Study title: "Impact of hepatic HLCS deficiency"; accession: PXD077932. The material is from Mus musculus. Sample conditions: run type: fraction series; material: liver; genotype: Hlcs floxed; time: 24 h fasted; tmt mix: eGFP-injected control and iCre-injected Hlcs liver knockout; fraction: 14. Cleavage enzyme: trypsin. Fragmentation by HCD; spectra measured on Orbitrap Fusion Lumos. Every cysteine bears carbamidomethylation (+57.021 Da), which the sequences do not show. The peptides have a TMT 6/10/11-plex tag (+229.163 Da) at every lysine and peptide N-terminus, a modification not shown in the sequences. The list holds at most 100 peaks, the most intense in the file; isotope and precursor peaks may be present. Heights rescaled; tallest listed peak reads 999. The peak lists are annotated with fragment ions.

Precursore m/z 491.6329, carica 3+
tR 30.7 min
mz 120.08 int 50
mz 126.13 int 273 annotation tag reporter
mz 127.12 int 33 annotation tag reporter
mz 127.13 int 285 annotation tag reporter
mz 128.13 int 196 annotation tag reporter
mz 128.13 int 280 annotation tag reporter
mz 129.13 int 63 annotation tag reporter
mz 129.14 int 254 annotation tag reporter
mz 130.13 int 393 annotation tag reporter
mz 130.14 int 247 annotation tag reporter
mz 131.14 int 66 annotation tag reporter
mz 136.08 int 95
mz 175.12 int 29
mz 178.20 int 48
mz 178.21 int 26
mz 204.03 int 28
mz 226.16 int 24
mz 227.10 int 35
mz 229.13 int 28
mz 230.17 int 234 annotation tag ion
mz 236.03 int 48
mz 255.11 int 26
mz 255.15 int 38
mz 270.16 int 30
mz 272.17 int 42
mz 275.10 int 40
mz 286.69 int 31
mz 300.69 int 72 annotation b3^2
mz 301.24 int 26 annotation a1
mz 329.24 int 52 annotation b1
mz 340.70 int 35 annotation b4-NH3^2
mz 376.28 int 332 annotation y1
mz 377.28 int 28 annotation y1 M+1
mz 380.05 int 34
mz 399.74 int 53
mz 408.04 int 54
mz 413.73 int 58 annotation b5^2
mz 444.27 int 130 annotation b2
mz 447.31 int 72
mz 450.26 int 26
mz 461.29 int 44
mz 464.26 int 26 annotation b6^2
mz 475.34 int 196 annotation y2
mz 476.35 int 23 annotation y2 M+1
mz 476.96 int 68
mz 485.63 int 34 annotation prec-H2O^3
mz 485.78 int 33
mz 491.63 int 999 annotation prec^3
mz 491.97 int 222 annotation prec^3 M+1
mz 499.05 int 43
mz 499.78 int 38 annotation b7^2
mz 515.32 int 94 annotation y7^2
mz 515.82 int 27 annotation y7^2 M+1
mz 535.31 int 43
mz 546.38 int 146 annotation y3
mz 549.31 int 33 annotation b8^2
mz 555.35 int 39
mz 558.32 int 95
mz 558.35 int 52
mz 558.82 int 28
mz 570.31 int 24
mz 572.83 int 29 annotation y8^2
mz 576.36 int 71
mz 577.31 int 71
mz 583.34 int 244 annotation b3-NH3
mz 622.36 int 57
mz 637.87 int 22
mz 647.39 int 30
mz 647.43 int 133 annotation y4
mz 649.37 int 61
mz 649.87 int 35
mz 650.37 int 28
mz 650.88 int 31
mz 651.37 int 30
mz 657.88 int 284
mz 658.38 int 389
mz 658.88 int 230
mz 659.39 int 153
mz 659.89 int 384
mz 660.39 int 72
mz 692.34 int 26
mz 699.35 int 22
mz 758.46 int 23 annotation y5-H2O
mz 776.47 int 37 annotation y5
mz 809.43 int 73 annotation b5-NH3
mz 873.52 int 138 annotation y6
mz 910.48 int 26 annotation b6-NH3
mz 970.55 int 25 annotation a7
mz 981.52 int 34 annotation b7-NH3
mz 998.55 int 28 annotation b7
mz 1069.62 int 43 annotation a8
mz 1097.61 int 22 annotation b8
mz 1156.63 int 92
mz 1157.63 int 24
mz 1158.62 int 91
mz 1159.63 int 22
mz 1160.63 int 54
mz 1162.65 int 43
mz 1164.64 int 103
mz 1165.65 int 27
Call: VDRPETAVK
How sure: 99%
Calculated mass: 1471.8764 Da; Mass error: +0.3 ppm; Matched intensity: 60%; Backbone bonds with an ion: 8 of 8; Protein: Acyl-CoA dehydrogenase family member 10 (Acad10, Q8K370); Taxon: Mus musculus; Residues whose order the peaks leave open: none